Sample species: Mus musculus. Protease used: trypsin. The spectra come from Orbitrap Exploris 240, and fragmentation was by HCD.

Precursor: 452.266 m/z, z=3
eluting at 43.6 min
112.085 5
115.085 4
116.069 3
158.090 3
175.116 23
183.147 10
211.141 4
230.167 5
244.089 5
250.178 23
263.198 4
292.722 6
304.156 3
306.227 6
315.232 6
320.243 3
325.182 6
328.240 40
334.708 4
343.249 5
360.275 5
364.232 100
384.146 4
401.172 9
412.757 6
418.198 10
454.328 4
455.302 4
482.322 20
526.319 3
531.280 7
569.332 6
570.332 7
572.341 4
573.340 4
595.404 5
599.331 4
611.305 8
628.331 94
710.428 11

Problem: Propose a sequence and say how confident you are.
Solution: [TMT6plex]-LRIDPINER [almost certain]

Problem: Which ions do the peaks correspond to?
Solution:
| m/z | ion |
|---|---|
| 175.12 | y1 |
| 304.16 | y2 |
| 418.20 | y3 |
| 531.28 | y4 |
| 628.33 | y5 |
| 343.25 | b1 |
| 250.18 | b2++ |
| 364.23 | b4++ |
| 412.76 | b5++ |
| 526.32 | b7++ |
| 158.09 | y1-NH3 |
| 401.17 | y3-NH3 |
| 611.31 | y5-NH3 |
| 482.32 | b2-NH3 |
| 595.40 | b3-NH3 |
| 710.43 | b4-NH3 |
| 183.15 | PI-CO internal |
| 211.14 | PI internal |
| 244.09 | NE internal |
| 325.18 | PIN internal |
| 112.09 | immonium R-NH3 |
| 230.17 | tag ion |

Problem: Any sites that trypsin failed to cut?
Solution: Yes, 1; the enzyme did not cut after R2.